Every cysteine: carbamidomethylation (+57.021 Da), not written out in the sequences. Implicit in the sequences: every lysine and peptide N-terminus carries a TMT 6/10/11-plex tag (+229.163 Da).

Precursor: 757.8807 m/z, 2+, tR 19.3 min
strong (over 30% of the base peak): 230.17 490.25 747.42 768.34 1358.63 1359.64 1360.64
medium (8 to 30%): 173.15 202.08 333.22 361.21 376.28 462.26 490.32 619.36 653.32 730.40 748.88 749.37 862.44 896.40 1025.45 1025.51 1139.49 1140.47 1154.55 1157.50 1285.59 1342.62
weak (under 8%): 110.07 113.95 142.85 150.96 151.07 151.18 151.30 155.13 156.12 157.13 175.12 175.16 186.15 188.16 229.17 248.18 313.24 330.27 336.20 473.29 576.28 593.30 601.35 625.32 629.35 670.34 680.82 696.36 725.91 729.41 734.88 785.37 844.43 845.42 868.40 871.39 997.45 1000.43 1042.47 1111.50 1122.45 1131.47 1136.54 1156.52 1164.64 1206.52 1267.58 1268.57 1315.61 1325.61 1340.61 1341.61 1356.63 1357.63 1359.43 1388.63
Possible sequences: {"MEYDQENK": "high"}
Calculated monoisotopic mass: 1513.7488 Da
Precursor error: -1.3 ppm
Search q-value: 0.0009
Peak labels: 230.17 cleaved tag, 333.22 a_1+, 361.21 b_1+, 376.28 y_1+, 462.26 a_2+, 473.29 y_2-NH3+, 490.25 b_2+, 490.32 y_2+, 601.35 y_3-H2O+, 619.36 y_3+, 625.32 a_3+, 653.32 b_3+, 729.41 y_4-H2O+, 730.40 y_4-NH3+, 747.42 y_4+, 748.88 precursor-H2O++, 749.37 precursor-NH3++, 768.34 b_4+, 844.43 y_5-H2O+, 845.42 y_5-NH3+, 862.44 y_5+, 868.40 a_5+, 896.40 b_5+, 997.45 a_6+, 1025.45 b_6+, 1025.51 y_6+, 1111.50 a_7+, 1122.45 b_7-NH3+, 1136.54 y_7-H2O+, 1139.49 b_7+, 1154.55 y_7+

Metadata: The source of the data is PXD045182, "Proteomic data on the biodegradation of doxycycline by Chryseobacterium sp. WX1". Organism: Chryseobacterium sp. P567. Sample details: strain: WX1; material: cells; time: 24 h; medium: doxycycline degradation medium. Enzymatic digestion was performed using trypsin. Instrument used: Orbitrap Exploris 480. Fragmentation used: HCD.